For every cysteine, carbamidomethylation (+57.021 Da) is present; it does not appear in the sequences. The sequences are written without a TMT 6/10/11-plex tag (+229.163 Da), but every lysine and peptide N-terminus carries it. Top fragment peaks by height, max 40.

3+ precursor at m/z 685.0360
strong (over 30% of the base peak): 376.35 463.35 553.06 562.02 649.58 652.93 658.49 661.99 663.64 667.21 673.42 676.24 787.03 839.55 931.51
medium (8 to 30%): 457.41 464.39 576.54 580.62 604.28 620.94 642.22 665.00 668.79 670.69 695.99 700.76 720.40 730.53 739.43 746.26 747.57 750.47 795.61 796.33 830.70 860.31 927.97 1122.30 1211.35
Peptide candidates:
* SSPSNASAPGTFGSLSK (prob. 99%)
Molecular formula: C83[13C]8H147N21[15N]2O30; Error: -1.5 ppm; Intensity explained: 63%; Bonds covered: 7 of 16; Protein match: Ankyrin repeat and SAM domain-containing protein 4B (ANKS4B, Q8N8V4); Location: 183-199; Stretches of unproven order: S1-N5, A6-A8, P9-F12
Explained peaks:
y1+: 376.35
y2+: 463.35
y3+: 576.54
y4+: 663.64
y5+: 720.40
y9++: 562.02
y12++: 676.24
b8+: 931.51
b12++: 667.21
b13++: 695.99
b14++: 739.43
b15++: 796.33
b16++: 839.55
b8-H2O++: 457.41
b12-H2O++: 658.49
b14-H2O++: 730.53
b15-H2O++: 787.03
b16-H2O++: 830.70
y2+ isotope: 464.39

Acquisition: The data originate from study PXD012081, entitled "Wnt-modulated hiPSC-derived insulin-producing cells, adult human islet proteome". The analysed material came from Homo sapiens. Sample details: run type: fraction series; material: hiPSC-derived pancreatic endocrine cells and adult pancreatic islets (mixed in TMT pool); extract: basic pH reversed-phase peptide fraction. Proteolysis was carried out with trypsin. Data were collected with CID fragmentation on Orbitrap Fusion. Low-resolution MS/MS; allow 0.5 m/z on fragment masses.